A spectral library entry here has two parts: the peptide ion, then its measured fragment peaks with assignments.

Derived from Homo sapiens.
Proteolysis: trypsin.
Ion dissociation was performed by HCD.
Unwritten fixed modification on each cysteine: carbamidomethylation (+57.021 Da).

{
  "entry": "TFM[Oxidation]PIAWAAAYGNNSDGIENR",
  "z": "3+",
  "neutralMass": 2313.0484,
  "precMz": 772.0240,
  "mz": [101.0713, 110.0716, 119.0493, 120.0810, 129.1024, 130.0653, 132.0769, 133.1275, 136.0758, 143.0815, 143.1180, 147.1128, 159.0918, 169.0971, 171.1129, 175.1191, 183.1491, 201.1235, 207.1127, 211.1440, 221.0921, 221.1285, 233.1648, 235.1077, 245.0955, 249.1233, 258.1238, 272.1353, 282.1813, 289.1618, 332.1605, 358.1796, 365.2183, 396.1583, 400.1981, 418.2039, 432.2098, 467.7283, 468.2306, 468.2601, 531.2894, 539.2985, 588.3104, 610.3351, 677.3329, 703.3372, 790.3691, 805.3929, 823.4998, 863.4135, 870.4510, 887.3854, 904.4120, 916.4374, 934.4484, 1018.4553, 1058.4492, 1075.4768, 1097.5475, 1221.5146, 1238.5405, 1309.5768, 1363.5905, 1380.6141],
  "intensity": [76, 96, 38, 316, 109, 267, 68, 38, 999, 68, 90, 82, 272, 71, 70, 216, 178, 88, 120, 151, 66, 211, 65, 63, 85, 157, 106, 89, 188, 321, 78, 108, 38, 130, 37, 249, 74, 90, 117, 62, 68, 114, 899, 79, 165, 303, 368, 69, 85, 147, 70, 90, 225, 60, 139, 197, 191, 556, 37, 91, 279, 77, 65, 57],
  "ion": ["", "", "", "imm(F)", "", "", "", "", "imm(Y)", "int. AA", "int. GI-CO", "", "imm(W)", "", "int. GI", "y1", "int. PI-CO", "", "int. AY-CO", "int. PI", "int. YG", "a2", "", "int. AY", "int. M[Oxidation]P", "b2", "int. AW", "y2-NH3", "int. PIA", "y2", "b3-CH4SO", "int. M[Oxidation]PI", "", "b3", "y3-H2O", "y3", "", "", "", "int. PIAW", "y4", "int. PIAWA", "y5", "int. PIAWAA", "b6", "y6", "y7", "", "", "b7", "b8-CH4SO", "y8-NH3", "y8", "b8-H2O", "b8", "y9", "y10-NH3", "y10", "", "y11-NH3", "y11", "y12", "y13-NH3", "y13"]
}
Assignment confidence: 0.99